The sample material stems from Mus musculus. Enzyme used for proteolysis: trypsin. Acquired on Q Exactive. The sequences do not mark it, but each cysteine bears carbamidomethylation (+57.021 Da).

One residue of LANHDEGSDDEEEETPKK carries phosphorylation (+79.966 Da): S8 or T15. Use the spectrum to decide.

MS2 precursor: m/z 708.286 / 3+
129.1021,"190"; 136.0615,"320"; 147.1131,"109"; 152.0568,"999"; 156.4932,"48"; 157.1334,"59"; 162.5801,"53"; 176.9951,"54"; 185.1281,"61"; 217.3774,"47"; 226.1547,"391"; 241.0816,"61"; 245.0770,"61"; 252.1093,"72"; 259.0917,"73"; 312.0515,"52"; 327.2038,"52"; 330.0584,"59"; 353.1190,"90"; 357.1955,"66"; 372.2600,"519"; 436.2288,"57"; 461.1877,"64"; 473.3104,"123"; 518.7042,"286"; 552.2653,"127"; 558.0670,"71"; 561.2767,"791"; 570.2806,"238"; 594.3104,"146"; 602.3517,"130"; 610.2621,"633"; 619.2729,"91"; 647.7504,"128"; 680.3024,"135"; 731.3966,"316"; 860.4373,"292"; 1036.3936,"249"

LANHDEGS[+79.9663]DDEEEETPKK, modified at S8. Looking at y10 2+ at 610.2621, y6 at 731.3966 and y7 at 860.4373, the match is with S8, not with T15.

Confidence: 99%
Peak assignments: [(147.1131, "y1"), (372.2600, "y3"), (473.3104, "y4"), (602.3517, "y5"), (731.3966, "y6"), (860.4373, "y7"), (610.2621, "y10 2+"), (185.1281, "b2"), (436.2288, "b4"), (680.3024, "b6"), (129.1021, "y1-H2O"), (357.1955, "y6-H2O 2+"), (461.1877, "b9-H3PO4 2+"), (1036.3936, "b10-H3PO4"), (518.7042, "b10-H3PO4 2+"), (647.7504, "b12-H3PO4 2+"), (157.1334, "a2"), (226.1547, "internal PK"), (241.0816, "internal EE-H2O"), (245.0770, "internal DE"), (252.1093, "internal NH"), (259.0917, "internal EE"), (327.2038, "internal TPK")]